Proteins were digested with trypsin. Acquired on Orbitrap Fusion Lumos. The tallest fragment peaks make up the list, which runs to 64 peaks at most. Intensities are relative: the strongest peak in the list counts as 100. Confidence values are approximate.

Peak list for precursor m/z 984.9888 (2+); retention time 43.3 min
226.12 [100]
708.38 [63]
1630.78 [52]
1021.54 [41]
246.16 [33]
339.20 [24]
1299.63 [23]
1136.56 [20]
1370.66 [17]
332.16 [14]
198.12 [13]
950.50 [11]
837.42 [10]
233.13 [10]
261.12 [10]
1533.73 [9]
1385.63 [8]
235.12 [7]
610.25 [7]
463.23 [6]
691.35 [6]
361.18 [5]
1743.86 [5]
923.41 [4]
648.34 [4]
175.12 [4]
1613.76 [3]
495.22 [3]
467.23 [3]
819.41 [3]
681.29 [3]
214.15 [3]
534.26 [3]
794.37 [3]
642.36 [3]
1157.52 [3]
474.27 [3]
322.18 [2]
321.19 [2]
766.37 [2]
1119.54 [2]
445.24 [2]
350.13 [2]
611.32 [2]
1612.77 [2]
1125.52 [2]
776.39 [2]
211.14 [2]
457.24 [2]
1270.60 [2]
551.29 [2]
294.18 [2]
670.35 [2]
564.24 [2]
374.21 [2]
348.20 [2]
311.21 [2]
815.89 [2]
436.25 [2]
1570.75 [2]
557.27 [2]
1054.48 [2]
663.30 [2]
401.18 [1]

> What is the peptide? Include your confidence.
PQLPYAYDALEPHIDAR - secure

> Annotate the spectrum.
175.12 (y1), 246.16 (y2), 361.18 (y3), 474.27 (y4), 611.32 (y5), 708.38 (y6), 837.42 (y7), 950.50 (y8), 1021.54 (y9), 1136.56 (y10), 1299.63 (y11), 1370.66 (y12), 1533.73 (y13), 1630.78 (y14), 815.89 (y14(2+)), 1743.86 (y15), 226.12 (b2), 339.20 (b3), 436.25 (b4), 670.35 (b6), 457.24 (y4-NH3), 691.35 (y6-NH3), 819.41 (y7-H2O), 1119.54 (y10-NH3), 1612.77 (y14-H2O), 1613.76 (y14-NH3), 321.19 (b3-H2O), 322.18 (b3-NH3), 198.12 (a2), 311.21 (a3), 642.36 (a6), 211.14 (int LP), 233.13 (int PY-CO), 235.12 (int PH), 261.12 (int PY), 332.16 (int PYA), 348.20 (int PHI), 350.13 (int AYD), 374.21 (int LPY), 445.24 (int LPYA), 463.23 (int PHID), 495.22 (int PYAY), 534.26 (int PHIDA), 610.25 (int PYAYD), 681.29 (int PYAYDA)

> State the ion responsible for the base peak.
m/z 226.12: b2, the first 2 residues (PQ), charge 1+.

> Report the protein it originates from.
Superoxide dismutase (Fjoh_1129, A5FKV6), residues 6 to 22.

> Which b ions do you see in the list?
b2, b3, b4 and b6.